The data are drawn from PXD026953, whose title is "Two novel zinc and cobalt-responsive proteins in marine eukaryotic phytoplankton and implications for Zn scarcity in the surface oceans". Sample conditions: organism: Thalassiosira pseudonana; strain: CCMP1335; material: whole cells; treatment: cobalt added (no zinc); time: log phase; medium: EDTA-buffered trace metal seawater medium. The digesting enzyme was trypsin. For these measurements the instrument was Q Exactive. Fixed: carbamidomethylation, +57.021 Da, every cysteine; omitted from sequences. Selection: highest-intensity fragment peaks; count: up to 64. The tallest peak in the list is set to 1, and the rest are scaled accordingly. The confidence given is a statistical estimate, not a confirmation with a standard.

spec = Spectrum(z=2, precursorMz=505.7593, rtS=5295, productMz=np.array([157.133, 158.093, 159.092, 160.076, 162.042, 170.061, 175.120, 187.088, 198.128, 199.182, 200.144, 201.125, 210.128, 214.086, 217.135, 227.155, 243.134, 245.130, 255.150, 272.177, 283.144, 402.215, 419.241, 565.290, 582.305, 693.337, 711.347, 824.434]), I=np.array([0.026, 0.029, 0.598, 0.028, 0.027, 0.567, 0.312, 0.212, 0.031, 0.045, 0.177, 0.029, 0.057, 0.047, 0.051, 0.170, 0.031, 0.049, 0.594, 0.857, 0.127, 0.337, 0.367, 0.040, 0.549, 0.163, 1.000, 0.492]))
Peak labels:
175.12  y1 +R
419.24  y3 +PF
582.31  y4 +Y
711.35  y5 +E
824.43  y6 +I
158.09  y1-NH3
402.22  y3-NH3
283.14  y4-NH3^2
693.34  y5-H2O
272.18  a2
217.14  PF-CO internal
243.13  IE internal
245.13  PF internal
159.09  Imm-W
Shortlist: {"WIEYPFR": "almost certain, 99%"}
Modifications: none
Calculated mass: 1009.5022 Da
Share of listed intensity explained: 71%
From protein: Major facilitator superfamily (MFS) profile domain-containing protein (THAPSDRAFT_23782, B8C718)
Location: 54-60
Neutral mass: 1009.504 Da